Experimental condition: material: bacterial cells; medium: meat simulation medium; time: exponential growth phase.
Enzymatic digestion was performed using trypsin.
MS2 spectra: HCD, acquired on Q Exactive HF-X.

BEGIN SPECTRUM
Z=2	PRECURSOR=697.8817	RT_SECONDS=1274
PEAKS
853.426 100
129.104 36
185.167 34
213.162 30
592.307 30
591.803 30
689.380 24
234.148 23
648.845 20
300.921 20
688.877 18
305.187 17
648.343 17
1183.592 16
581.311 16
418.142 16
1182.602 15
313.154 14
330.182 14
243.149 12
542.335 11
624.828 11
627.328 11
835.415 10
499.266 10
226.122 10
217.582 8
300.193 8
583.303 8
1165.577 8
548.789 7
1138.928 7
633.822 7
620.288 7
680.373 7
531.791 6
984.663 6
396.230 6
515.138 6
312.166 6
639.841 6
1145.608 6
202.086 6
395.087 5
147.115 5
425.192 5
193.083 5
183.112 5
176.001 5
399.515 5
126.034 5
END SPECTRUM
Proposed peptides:
#1 VLSNKPEQGHASK: very high
PTMs: none; Molecular formula: C59H99N19O20; Calculated mass: 1393.7314 Da; Precursor error: +12.5 ppm; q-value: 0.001; Termini: one end was not made by the enzyme
Peak identities:
129.10,y1-H2O
147.12,y1
185.17,a2
202.09,internal SN
213.16,b2
234.15,y2
243.15,internal NK
300.19,b3
305.19,y3
330.18,internal SNK
396.23,b4-H2O
499.27,y5
542.34,b5
581.31,b11^2
591.80,y11^2
592.31,y11^2+i
620.29,internal PEQGHA
624.83,b12^2
627.33,y6
648.34,y12^2
648.85,y12^2+i
688.88,p-H2O^2
689.38,p-H2O^2+i
835.42,y8-H2O
853.43,y8
1165.58,y11-NH3
1182.60,y11